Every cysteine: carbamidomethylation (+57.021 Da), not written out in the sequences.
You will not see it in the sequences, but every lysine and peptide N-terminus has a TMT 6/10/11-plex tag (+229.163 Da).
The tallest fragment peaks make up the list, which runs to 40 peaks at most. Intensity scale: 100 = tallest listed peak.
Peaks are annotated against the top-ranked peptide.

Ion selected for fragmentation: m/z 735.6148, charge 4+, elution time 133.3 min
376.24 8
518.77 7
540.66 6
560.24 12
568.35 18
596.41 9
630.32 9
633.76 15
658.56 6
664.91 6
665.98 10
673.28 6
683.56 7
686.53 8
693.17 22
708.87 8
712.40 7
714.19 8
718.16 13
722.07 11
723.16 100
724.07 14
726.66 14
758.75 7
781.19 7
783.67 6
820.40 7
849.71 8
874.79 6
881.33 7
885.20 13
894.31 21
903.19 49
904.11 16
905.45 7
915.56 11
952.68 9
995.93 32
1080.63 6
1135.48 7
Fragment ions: y(17)++ at 903.19 | y(18)++ +V at 952.68 | b(4)+ at 630.32 | b(8)+ at 1135.48 | b(8)++ at 568.35 | b(14)++ at 881.33
Likeliest peptide: AESIDCMVPVTESLLCTGSTDGVIR
Reliability: 0.60
Not ruled out: something else (0.40)
Measured neutral mass: 2938.430 Da

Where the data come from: The material is from Homo sapiens. Sample details: fraction: 2. Digestion of the proteins employed trypsin. The peptide ions were fragmented by CID; the mass spectrometer was Orbitrap Fusion Lumos. Fragment masses are of low resolution, good to about 0.5 m/z.